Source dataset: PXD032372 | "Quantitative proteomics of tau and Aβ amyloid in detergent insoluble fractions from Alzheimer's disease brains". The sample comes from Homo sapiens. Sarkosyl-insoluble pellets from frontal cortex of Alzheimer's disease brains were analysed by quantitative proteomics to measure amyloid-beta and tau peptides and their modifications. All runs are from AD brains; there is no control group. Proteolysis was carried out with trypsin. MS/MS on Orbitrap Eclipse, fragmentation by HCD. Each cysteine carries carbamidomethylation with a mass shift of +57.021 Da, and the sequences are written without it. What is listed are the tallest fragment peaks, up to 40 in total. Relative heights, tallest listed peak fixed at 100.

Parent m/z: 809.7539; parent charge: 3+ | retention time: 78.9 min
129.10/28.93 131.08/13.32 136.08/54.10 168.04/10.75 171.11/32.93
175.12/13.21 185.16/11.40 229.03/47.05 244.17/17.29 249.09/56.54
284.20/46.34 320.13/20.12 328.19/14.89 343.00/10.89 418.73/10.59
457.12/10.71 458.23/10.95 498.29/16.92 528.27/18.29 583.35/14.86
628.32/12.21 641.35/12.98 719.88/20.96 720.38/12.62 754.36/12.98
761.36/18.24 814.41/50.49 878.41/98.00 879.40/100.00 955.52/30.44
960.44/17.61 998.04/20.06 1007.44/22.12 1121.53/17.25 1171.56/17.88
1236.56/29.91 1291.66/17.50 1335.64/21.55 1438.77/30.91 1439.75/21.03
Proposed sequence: M[Oxidation]TAILQTDVPEEKPFQPELPK
Confidence: 0.90
Calculated monoisotopic mass: 2426.2403 Da
Mass error: -0.2 ppm
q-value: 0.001
Protein: Ankyrin-3 (ANK3, Q12955)
Taxon: Homo sapiens
Peak assignments: 129.10 is y1-H2O, 244.17 is y2, 249.09 is b2, 320.13 is b3, 583.35 is y5, 719.88 is y12++, 955.52 is y8, 998.04 is y17++, 1438.77 is y12